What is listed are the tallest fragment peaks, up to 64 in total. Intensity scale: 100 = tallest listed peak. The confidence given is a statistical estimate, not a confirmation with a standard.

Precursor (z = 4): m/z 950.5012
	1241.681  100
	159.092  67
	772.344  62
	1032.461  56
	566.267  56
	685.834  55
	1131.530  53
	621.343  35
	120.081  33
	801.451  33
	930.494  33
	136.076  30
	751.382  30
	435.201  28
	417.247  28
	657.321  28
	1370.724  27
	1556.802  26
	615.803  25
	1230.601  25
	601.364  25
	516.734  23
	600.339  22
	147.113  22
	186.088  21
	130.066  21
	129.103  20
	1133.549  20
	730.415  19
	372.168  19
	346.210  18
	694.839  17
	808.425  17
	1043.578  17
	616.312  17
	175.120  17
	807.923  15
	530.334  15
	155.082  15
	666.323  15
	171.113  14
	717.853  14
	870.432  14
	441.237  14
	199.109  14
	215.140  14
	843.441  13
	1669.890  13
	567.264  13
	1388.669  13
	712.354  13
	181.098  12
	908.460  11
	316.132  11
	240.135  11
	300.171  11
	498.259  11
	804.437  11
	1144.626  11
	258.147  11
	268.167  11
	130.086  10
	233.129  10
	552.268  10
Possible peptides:
* RPASNMDPYVVTGLLAETTILWEPTLEAEALAAQK, probability 0.90
Molecular formula: C170H272N42O54S
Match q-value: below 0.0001
Order not fixed by the main ion series: R1-M6, E17-I20, A33-Q34
Identified fragments:
y1	147.113
y3	346.210
y4	417.247
y5	530.334
y6	601.364
y7	730.415
y8	801.451
y9	930.494
y10	1043.578
y11	1144.626
y12	1241.681
y12^2	621.343
y13	1370.724
y14	1556.802
y15	1669.890
b6	657.321
b7	772.344
b8^2	435.201
b9	1032.461
b9^2	516.734
b10	1131.530
b10^2	566.267
b11	1230.601
b11^2	615.803
b12^2	666.323
b13	1388.669
b13^2	694.839
b14^2	751.382
b15^2	807.923
b16^2	843.441
y1-H2O	129.103
y1-NH3	130.086
y2-NH3	258.147
b13-H2O^2	685.834
internal-GL	171.113
internal-PT-H2O	181.098
internal-PT	199.109
internal-TI	215.140
internal-LW	300.171
internal-WE	316.132
internal-EPTL	441.237
imm. Y	136.076
imm. W	159.092
b15^2 M+1	808.425

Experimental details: Proteins were proteolysed with trypsin. Fragmented by HCD.